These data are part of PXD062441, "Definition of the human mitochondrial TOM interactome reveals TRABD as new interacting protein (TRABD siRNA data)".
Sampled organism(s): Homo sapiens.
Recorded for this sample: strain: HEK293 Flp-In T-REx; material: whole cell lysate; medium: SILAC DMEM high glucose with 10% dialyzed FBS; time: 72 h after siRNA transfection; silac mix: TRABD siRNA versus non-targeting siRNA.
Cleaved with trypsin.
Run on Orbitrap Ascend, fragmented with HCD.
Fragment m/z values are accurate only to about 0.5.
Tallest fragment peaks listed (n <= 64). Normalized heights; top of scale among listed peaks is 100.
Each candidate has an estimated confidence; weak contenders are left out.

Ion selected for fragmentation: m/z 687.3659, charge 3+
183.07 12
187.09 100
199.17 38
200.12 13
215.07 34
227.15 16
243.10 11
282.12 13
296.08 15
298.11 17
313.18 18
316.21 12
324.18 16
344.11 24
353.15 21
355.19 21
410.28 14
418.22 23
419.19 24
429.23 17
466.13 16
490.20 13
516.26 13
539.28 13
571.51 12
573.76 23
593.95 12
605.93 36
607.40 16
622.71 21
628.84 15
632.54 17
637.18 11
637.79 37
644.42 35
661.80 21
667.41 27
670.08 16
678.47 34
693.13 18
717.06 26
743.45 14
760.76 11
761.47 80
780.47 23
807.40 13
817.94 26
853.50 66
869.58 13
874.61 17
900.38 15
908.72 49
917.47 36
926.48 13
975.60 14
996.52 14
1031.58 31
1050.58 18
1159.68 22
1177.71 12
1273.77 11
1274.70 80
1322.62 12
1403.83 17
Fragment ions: a2 199.17 | b2 227.15 | y2 282.12 | b3 355.19 | y3 410.28 | y8^2+ 516.26 | y4 539.28 | y9-18^2+ 571.51 | y10^2+ 661.80 | y5 667.41 | y11-18^2+ 717.06 | y12^2+ or b13^2+ 761.47 | y6 780.47 | y13^2+ 817.94 | y14^2+ 853.50 | y15-18^2+ 908.72 | y7 or y15^2+ 917.47 | y8 1031.58 | y9 1159.68 | y10 1322.62
Match: LLQALAQYQNHLQEQPR[Label:13C(6)15N(4)] [almost certain, 99%]
Modifications: a heavy SILAC label on R17
Formula: C84[13C]6H144N24[15N]4O27
Calculated monoisotopic mass: 2059.0838 Da
Explained intensity: 37%
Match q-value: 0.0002
Protein's organism: Homo sapiens